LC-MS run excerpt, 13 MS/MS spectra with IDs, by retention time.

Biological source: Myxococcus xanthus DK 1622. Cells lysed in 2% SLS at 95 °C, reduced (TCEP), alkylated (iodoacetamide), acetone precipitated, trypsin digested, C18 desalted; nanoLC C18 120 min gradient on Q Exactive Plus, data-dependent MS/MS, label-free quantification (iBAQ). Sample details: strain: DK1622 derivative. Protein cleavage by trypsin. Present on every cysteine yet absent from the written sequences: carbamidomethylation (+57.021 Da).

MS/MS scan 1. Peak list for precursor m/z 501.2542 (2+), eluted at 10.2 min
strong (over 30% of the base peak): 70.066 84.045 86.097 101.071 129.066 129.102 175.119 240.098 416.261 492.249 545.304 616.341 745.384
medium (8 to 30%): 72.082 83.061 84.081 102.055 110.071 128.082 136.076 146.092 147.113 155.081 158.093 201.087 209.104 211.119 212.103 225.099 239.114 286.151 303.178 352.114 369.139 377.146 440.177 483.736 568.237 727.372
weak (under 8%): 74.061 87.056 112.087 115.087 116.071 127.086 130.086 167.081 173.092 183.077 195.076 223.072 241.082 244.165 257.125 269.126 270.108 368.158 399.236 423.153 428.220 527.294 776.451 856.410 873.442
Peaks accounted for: 175.119 y1 +R | 303.178 y2 +Q | 416.261 y3 +L | 545.304 y4 +E | 616.341 y5 +A | 745.384 y6 +E | 873.442 y7 +Q | 257.125 b2 +QQ | 158.093 y1-17 | 286.151 y2-17 | 399.236 y3-17 | 527.294 y4-18 | 727.372 y6-18 | 856.410 y7-17 | 428.220 y7-18^2 | 239.114 b2-18 | 240.098 b2-17 | 368.158 b3-18 | 369.139 b3-17 | 440.177 b4-17 | 568.237 b5-18 | 101.071 a1 | 492.249 prec-18^2 | 173.092 internal EA-28 | 183.077 internal EA-18 | 201.087 internal EA | 84.045 immonium E-18 | 86.097 immonium L/I | 102.055 immonium E | 112.087 immonium R-17
First choice: QQEAELQR (99%)
Monoisotopic mass: 1000.4938 Da
Matched intensity: 64%
Stretches of unproven order: none

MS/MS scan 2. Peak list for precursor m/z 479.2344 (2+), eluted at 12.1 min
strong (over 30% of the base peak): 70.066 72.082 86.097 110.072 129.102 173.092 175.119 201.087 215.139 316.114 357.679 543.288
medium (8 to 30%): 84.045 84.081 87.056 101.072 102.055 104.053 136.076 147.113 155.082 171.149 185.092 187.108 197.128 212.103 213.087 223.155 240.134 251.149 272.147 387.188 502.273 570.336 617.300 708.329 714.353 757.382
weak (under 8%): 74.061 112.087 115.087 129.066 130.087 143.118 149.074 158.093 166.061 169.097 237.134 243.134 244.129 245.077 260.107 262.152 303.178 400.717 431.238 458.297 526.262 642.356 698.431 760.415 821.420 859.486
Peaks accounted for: 175.119 y1 +R | 543.288 y5 | 272.147 y5^2 | 642.356 y6 +V | 757.382 y7 +D | 201.087 b2 +AE | 316.114 b3 +D | 158.093 y1-17 | 526.262 y5-17 | 173.092 a2 | 240.134 internal PAA | 70.066 immonium P | 72.082 immonium V | 84.045 immonium E-18 | 102.055 immonium E | 112.087 immonium R-17
First choice: AEDVPAAER (99%)
Monoisotopic mass: 956.4563 Da
Matched intensity: 44%
Stretches of unproven order: A1-E2, P5-E8

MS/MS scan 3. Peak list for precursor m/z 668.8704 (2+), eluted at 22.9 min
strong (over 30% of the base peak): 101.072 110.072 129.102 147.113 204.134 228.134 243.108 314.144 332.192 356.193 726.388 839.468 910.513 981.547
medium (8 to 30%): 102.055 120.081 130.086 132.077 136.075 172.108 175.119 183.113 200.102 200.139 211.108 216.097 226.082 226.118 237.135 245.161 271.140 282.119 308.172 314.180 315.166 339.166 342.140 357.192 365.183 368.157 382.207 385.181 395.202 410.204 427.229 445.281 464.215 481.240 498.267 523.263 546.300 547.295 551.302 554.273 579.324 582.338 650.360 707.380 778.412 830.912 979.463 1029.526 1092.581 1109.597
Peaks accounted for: 147.113 y1 +K | 204.134 y2 +G | 332.192 y3 +Q | 445.281 y4 +I | 582.338 y5 +H | 726.388 y7 +GS | 839.468 y8 +L | 910.513 y9 +A | 981.547 y10 +A | 1109.597 y11 +Q | 228.134 b2 +LN | 356.193 b3 +Q | 427.229 b4 +A | 498.267 b5 +A | 129.102 y1-18 | 130.086 y1-17 | 314.180 y3-18 | 315.166 y3-17 | 1092.581 y11-17 | 546.300 y11-18^2 | 211.108 b2-17 | 339.166 b3-17 | 410.204 b4-17 | 481.240 b5-17 | 650.360 b7-18 | 200.139 a2 | 172.108 internal QA-28 | 200.102 internal QA | 243.108 internal NQ | 271.140 internal QAA | 282.119 internal GSH | 314.144 internal NQA | 385.181 internal NQAA | 395.202 internal LGSH | 101.072 immonium Q | 110.072 immonium H
First choice: LNQAALGSHIQGK (99%)
Monoisotopic mass: 1335.7259 Da
Matched intensity: 79%
Stretches of unproven order: L1-N2, G7-S8

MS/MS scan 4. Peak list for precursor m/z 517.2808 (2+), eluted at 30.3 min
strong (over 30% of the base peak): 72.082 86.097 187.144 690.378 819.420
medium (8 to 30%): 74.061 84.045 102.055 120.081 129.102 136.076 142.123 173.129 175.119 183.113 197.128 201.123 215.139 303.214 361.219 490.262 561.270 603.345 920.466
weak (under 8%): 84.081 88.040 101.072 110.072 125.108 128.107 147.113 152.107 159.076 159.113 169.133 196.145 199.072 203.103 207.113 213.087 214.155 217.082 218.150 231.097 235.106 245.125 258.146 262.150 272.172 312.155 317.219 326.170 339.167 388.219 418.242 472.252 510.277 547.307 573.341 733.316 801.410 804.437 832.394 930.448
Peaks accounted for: 175.119 y1 +R | 262.150 y2 +S | 361.219 y3 +V | 490.262 y4 +E | 603.345 y5 +L | 690.378 y6 +S | 819.420 y7 +E | 920.466 y8 +T | 215.139 b2 +LT | 245.125 y2-17 | 472.252 y4-18 | 801.410 y7-18 | 197.128 b2-18 | 326.170 b3-18 | 187.144 a2 | 173.129 internal SL-28 | 183.113 internal SL-18 | 199.072 internal ES-18 | 201.123 internal SL | 203.103 internal TE-28 | 213.087 internal TE-18 | 217.082 internal ES | 231.097 internal TE | 72.082 immonium V | 74.061 immonium T | 84.045 immonium E-18 | 86.097 immonium L/I | 102.055 immonium E
First choice: LTESLEVSR (99%)
Monoisotopic mass: 1032.5451 Da
Matched intensity: 69%
Stretches of unproven order: none

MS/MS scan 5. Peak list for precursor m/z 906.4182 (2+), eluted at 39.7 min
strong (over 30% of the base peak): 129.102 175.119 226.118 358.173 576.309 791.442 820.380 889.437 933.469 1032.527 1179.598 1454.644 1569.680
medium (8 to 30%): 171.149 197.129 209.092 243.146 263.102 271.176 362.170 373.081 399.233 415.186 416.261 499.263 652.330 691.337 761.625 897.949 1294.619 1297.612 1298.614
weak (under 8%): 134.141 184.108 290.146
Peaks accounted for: 175.119 y1 +R | 576.309 y5 | 691.337 y6 +D | 820.380 y7 +E | 933.469 y8 +L | 1032.527 y9 +V | 1179.598 y10 +F | 1294.619 y11 +D | 1454.644 y12 +C | 1569.680 y13 +D | 243.146 b2 +NK | 358.173 b3 +D | 226.118 b2-17 | 263.102 internal DF | 362.170 internal DFV
First choice: NKDCDFVLEDQSVSR (99%)
Monoisotopic mass: 1810.8156 Da
Matched intensity: 57%
Stretches of unproven order: N1-K2, Q11-S14

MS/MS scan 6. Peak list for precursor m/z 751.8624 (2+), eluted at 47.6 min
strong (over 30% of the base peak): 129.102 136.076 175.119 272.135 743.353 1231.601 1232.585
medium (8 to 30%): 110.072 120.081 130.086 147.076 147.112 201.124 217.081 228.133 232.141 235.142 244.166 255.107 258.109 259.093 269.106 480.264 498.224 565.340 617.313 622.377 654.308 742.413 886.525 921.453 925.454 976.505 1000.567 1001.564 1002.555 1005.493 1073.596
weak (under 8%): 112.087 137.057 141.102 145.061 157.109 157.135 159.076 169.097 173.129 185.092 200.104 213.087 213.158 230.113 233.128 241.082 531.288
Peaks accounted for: 175.119 y1 +R | 232.141 y2 +G | 1005.493 y9 | 1231.601 y11 +PE | 272.135 b2 +RD | 498.224 b4 +PE | 157.109 y1-18 | 255.107 b2-17 | 743.353 prec-17^2 | 112.087 immonium R-17
First choice: RDPEGVIASWCGR (90%)
Monoisotopic mass: 1501.7096 Da
Matched intensity: 34%
Stretches of unproven order: R1-D2, P3-E4, G5-C11

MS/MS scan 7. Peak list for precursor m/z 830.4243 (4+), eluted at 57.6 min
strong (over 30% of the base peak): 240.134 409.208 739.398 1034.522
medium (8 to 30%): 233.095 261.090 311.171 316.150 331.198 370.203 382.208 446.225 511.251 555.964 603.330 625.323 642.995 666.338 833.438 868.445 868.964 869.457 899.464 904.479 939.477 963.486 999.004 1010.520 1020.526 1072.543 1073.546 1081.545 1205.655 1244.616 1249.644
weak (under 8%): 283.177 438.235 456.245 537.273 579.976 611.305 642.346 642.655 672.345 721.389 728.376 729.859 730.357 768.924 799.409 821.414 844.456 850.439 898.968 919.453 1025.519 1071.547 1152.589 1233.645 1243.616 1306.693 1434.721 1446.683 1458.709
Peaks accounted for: 331.198 y3 +PSK | 446.225 y4 +D | 642.346 y6 +PV | 739.398 y7 +P | 370.203 y7^2 | 868.445 y8 +E | 939.477 y9 +A | 1010.520 y10 +A | 1081.545 y11 +A | 1152.589 y12 +A | 1249.644 y13 +P | 625.323 y13^2 | 261.090 b2 +ME | 721.389 y7-18 | 233.095 a2 | 240.134 internal AAP | 311.171 internal AAPA | 382.208 internal PAAAA | 409.208 internal PPVD | 511.251 internal PAAAAE
First choice: MEPIPRPPGM(+15.99)KDAPPPAEAAPAAAAEPPVDPSK (85%); alternatively something else (15%)
Monoisotopic mass: 3317.6424 Da
Matched intensity: 47%
Stretches of unproven order: M1-E2, P3-A20, P28-V29, P31-K33

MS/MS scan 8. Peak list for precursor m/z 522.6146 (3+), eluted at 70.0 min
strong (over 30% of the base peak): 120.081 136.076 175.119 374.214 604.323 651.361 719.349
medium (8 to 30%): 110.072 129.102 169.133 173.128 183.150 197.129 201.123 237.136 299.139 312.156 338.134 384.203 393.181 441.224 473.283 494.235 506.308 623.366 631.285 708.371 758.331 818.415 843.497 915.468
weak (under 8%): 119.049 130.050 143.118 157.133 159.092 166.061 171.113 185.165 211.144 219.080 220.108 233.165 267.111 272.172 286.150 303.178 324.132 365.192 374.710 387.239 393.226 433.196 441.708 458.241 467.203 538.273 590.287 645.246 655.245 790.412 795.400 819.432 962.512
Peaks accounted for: 175.119 y1 +R | 303.178 y2 +Q | 374.214 y3 +A | 473.283 y4 +V | 604.323 y5 +M | 719.349 y6 +D | 818.415 y7 +V | 915.468 y8 +P | 458.241 y8^2 | 237.136 b2 +VH | 384.203 b3 +F | 441.224 b4 +G | 538.273 b5 +P | 651.361 b6 +L | 374.710 b7^2 +P | 962.512 b9 +VD | 286.150 y2-17 | 623.366 a6 | 143.118 internal VA-28 | 169.133 internal PV-28 | 171.113 internal VA | 183.150 internal PL-28 | 197.129 internal PV | 211.144 internal PL | 312.156 internal PVD | 110.072 immonium H | 120.081 immonium F
First choice: VHFGPLPVDMVAQR (99%)
Monoisotopic mass: 1564.8184 Da
Matched intensity: 58%
Stretches of unproven order: V1-H2

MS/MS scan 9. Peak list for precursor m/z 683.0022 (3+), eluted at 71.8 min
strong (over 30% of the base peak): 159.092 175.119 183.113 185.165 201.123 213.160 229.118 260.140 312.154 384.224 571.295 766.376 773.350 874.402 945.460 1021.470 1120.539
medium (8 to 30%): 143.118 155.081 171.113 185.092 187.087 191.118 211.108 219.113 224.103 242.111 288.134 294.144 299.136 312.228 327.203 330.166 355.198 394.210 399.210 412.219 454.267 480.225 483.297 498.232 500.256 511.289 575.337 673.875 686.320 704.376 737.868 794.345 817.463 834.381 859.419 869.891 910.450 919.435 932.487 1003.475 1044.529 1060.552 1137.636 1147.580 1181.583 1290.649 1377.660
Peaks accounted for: 175.119 y1 +R | 399.210 y3 +SH | 500.256 y4 +T | 571.295 y5 +A | 686.320 y6 +D | 773.350 y7 +S | 874.402 y8 +T | 1021.470 y9 +F | 1120.539 y10 +V | 1290.649 y12 +GI | 737.868 y14^2 +PS | 766.376 y15^2 +G | 859.419 y16^2 +W | 229.118 b2 +EV | 330.166 b3 +T | 211.108 b2-18 | 312.154 b3-18 | 498.232 b4-18 | 201.123 a2 | 143.118 internal GI-28 | 155.081 internal GP | 171.113 internal GI | 185.092 internal PS | 185.165 internal IV-28 | 213.160 internal IV | 224.103 internal GPS-18 | 242.111 internal GPS | 260.140 internal TW-28 | 288.134 internal TW | 299.136 internal GPSG | 355.198 internal PSGI | 454.267 internal PSGIV | 159.092 immonium W
First choice: EVTWGPSGIVFTSDATSHR (98%)
Monoisotopic mass: 2045.9807 Da
Matched intensity: 66%
Stretches of unproven order: E1-V2, P6-S7, G8-I9, S17-H18
Probable second peptide in the scan: AFSGADIEAVMVR, charge 2, m/z 683.34; its peaks: 219.113 b2 | 575.337 y5 | 704.376 y6 | 817.463 y7 | 932.487 y8 | 1060.552 y10 | 1147.580 y11

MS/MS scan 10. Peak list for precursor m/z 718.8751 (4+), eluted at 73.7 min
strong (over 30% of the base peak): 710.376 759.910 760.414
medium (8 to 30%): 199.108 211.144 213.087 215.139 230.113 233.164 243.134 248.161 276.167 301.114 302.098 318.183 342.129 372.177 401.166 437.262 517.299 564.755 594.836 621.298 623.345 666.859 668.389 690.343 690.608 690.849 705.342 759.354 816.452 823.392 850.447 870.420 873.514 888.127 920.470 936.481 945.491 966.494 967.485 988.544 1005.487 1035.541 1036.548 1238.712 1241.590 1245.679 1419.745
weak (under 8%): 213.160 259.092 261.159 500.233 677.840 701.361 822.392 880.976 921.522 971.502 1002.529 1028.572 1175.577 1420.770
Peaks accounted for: 248.161 y2 +TK | 517.299 y5 +PTA | 873.514 y8 +SIR | 437.262 y8^2 | 988.544 y9 +D | 594.836 y11^2 +SI | 1245.679 y12 +G | 623.345 y12^2 | 666.859 y13^2 +S | 1419.745 y14 +S | 710.376 y14^2 | 759.910 y15^2 +V | 816.452 y16^2 +L | 880.976 y17^2 +E | 945.491 y18^2 +E | 888.127 y25^3 | 920.470 y26^3 +P | 690.608 y26^4 | 211.144 b2 +LP | 870.420 b8 | 1241.590 b11 +IEE | 621.298 b11^2 | 677.840 b12^2 +L | 936.481 y18-18^2 | 199.108 internal PT | 213.087 internal PD | 213.160 internal LV | 215.139 internal IE-28 | 243.134 internal IE | 259.092 internal EE | 342.129 internal PDE | 372.177 internal IEE | 760.414 y15^2 isotope
First choice: LPDETEGKIEELVSSGSIDSIRPTATK (99%)
Monoisotopic mass: 2871.4713 Da
Matched intensity: 64%
Stretches of unproven order: D3-K8, S17-I18, S20-R22, P23-A25, T26-K27

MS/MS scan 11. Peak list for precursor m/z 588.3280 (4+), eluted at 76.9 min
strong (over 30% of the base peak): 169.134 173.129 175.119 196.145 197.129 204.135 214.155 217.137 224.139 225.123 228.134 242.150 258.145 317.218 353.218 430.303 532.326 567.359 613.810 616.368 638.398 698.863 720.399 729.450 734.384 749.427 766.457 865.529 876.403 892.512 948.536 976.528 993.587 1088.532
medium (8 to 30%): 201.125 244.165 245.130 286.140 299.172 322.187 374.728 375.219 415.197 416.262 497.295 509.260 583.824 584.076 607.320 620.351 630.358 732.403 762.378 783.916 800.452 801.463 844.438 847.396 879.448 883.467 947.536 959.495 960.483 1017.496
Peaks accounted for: 204.135 y2 +GK | 317.218 y3 +L | 430.303 y4 +L | 567.359 y5 +H | 638.398 y6 +A | 766.457 y7 +Q | 865.529 y8 +V | 993.587 y10 +GA | 497.295 y10^2 | 242.150 b2 +QL | 299.172 b3 +G | 749.427 y7-17 | 375.219 y7-17^2 | 224.139 b2-18 | 225.123 b2-17 | 613.810 b11-18^2 | 698.863 b13-18^2 | 734.384 b14-18^2 | 783.916 b15-18^2 | 883.467 b17-18^2 | 214.155 a2 | 583.824 prec-18^4 | 584.076 prec-17^4 | 228.134 internal VQ | 245.130 internal PF | 286.140 internal GVE | 322.187 internal AHL
First choice: QLGVETDRPFTLGAVQAHLLGK (90%)
Monoisotopic mass: 2349.2805 Da
Matched intensity: 48%
Stretches of unproven order: Q1-L2, V4-L12, G13-A14, G21-K22

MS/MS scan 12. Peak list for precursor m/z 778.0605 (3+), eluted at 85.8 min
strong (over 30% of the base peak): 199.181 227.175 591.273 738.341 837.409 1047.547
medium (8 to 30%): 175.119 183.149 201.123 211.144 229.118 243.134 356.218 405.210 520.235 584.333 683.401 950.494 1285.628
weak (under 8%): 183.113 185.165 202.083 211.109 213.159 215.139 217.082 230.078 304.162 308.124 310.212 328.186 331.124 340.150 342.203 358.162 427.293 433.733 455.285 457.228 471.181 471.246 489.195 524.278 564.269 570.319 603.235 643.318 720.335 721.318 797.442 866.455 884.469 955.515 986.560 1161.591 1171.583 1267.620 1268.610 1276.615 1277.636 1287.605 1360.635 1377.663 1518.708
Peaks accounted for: 175.119 y1 +R | 304.162 y2 +E | 405.210 y3 +T | 520.235 y4 +D | 591.273 y5 +A | 738.341 y6 +F | 837.409 y7 +V | 950.494 y8 +L | 1047.547 y9 +P | 524.278 y9^2 | 1161.591 y10 +N | 1276.615 y11 +D | 1377.663 y12 +T | 227.175 b2 +IL | 356.218 b3 +E | 455.285 b4 +V | 584.333 b5 +E | 683.401 b6 +V | 797.442 b7 +N | 884.469 b8 +S | 955.515 b9 +A | 1171.583 b11 +TD | 1285.628 b12 +N | 720.335 y6-18 | 721.318 y6-17 | 1360.635 y12-17 | 1518.708 y14-17 | 866.455 b8-18 | 1267.620 b12-18 | 1268.610 b12-17 | 199.181 a2 | 427.293 a4 | 183.149 internal PL-28 | 185.165 internal LV-28 | 201.123 internal EV-28 | 202.083 internal NS | 211.109 internal EV-18 | 211.144 internal PL | 213.159 internal LV | 215.139 internal LE-28 | 217.082 internal TD | 229.118 internal EV | 230.078 internal DN | 243.134 internal LE | 310.212 internal PLV | 328.186 internal VEV | 331.124 internal TDN | 340.150 internal EVE-18 | 342.203 internal LEV | 358.162 internal EVE | 457.228 internal EVEV | 471.246 internal LEVE
First choice: ILEVEVNSATDNPLVFADTER (99%)
Monoisotopic mass: 2331.1594 Da
Matched intensity: 94%
Stretches of unproven order: none

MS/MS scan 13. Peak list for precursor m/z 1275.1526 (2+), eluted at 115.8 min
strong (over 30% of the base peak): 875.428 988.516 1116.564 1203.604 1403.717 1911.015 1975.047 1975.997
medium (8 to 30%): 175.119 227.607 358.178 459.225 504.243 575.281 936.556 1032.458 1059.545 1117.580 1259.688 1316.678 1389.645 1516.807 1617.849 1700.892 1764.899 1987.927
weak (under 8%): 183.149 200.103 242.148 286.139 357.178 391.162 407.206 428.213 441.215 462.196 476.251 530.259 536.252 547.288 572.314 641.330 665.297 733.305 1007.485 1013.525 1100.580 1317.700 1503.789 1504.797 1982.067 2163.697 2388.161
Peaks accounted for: 175.119 y1 +R | 407.206 y3 +MT | 536.252 y4 +E | 665.297 y5 +E | 875.428 y7 +PI | 988.516 y8 +L | 1059.545 y9 +A | 1116.564 y10 +G | 1203.604 y11 +S | 1316.678 y12 +L | 1403.717 y13 +S | 1516.807 y14 +L | 1617.849 y15 +T | 1764.899 y16 +M(+15.99) | 1975.047 y18 +PI | 504.243 b5 | 575.281 b6 +A | 1700.892 y16-64 | 1911.015 y18-64 | 1982.067 y19-64 | 358.178 b3-18 | 476.251 a5 | 547.288 a6 | 200.103 internal GAA | 242.148 internal IGA | 286.139 internal DIG | 357.178 internal DIGA | 459.225 internal PIM(+15.99)T | 572.314 internal PIM(+15.99)TL
First choice: FDIGAAPIM(+15.99)TLSLSGALPIEEMTR (99%)
Monoisotopic mass: 2548.2917 Da
Matched intensity: 73%
Stretches of unproven order: F1-A5, P7-I8, P18-I19, M22-T23